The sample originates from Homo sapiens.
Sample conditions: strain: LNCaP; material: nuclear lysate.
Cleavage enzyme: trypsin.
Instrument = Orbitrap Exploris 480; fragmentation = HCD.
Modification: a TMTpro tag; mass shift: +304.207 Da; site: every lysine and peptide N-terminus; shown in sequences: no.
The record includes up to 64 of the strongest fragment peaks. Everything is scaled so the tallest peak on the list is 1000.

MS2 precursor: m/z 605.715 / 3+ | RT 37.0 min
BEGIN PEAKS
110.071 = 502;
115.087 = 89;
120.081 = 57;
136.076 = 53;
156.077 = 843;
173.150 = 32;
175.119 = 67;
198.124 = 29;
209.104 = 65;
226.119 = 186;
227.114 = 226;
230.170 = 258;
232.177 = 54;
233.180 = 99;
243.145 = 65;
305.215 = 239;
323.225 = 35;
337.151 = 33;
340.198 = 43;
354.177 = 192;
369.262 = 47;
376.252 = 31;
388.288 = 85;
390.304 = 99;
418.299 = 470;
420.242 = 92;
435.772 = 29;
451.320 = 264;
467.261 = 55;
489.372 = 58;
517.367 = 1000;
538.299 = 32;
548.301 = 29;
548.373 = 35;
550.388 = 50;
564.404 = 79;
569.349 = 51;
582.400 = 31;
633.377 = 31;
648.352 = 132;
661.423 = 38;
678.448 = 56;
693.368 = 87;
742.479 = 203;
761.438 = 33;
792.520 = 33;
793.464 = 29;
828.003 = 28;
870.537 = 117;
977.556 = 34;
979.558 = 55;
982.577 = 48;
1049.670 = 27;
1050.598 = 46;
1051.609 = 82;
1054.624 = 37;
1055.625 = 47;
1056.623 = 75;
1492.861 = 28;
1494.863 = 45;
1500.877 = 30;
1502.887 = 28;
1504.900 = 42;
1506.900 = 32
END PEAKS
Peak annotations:
y1 +K	451.320
y2 +V	550.388
y3 +Q	678.448
y5 +WD	979.558
b1(2+) +K	369.262
b4(2+) +VWD	569.349
b5(2+) +Q	633.377
y3-17	661.423
cleaved tag	305.215
Sequences that fit:
1. KVWDQVK	0.90
Formula: C66[13C]21H142N14[15N]6O20; Calculated monoisotopic mass: 1814.1236 Da; Matched intensity: 12%; Bond coverage: 5 of 6; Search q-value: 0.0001; Species: Homo sapiens